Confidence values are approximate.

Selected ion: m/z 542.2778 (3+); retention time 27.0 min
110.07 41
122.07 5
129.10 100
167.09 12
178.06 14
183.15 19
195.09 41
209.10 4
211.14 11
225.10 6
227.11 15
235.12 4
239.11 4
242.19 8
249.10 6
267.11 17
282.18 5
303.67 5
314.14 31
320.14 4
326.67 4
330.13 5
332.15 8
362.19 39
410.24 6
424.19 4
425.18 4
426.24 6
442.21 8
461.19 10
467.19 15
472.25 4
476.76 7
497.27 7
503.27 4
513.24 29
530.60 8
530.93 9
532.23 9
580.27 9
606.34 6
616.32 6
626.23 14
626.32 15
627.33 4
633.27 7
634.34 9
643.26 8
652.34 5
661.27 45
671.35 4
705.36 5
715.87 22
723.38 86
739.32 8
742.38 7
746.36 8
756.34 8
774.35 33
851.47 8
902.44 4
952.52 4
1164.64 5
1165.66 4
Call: GHHEAEIKPLAQSHA, 99%
Modifications: none
Monoisotopic mass: 1623.8118 Da
Precursor mass error: -0.1 ppm
Bonds covered: 10 of 14
Taxon: Homo sapiens
Neutral mass: 1623.812 Da
Order not shown by the fragments: G1-H2, P9-L10, Q12-S13, H14-A15
Peak assignments: 723.38 is y(7), 661.27 is b(6), 110.07 is imm H, 195.09 is b(2), 362.19 is y(7)++, 774.35 is b(7), 314.14 is b(3)-H2O, 513.24 is y(5), 715.87 is y(13)++, 183.15 is PL-CO internal, 267.11 is HE internal, 467.19 is HEAE internal, 227.11 is y(2), 167.09 is a(2), 211.14 is PL internal, 461.19 is b(4), 532.23 is b(5), 746.36 is a(7), 332.15 is b(3), 442.21 is y(4), 242.19 is IK internal, 851.47 is y(8), 643.26 is b(6)-H2O, 756.34 is b(7)-H2O, 497.27 is PLAQS internal, 249.10 is HE-H2O internal, 410.24 is PLAQ internal, 225.10 is SH internal, 426.24 is y(8)++, 282.18 is PLA internal, 705.36 is y(7)-H2O, 1164.64 is y(11), 330.13 is EAE internal, 902.44 is b(8), 425.18 is y(4)-NH3, 424.19 is y(4)-H2O, 209.10 is y(2)-H2O, 239.11 is HE-CO internal

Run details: The sample was obtained from Homo sapiens. Fragmentation = HCD.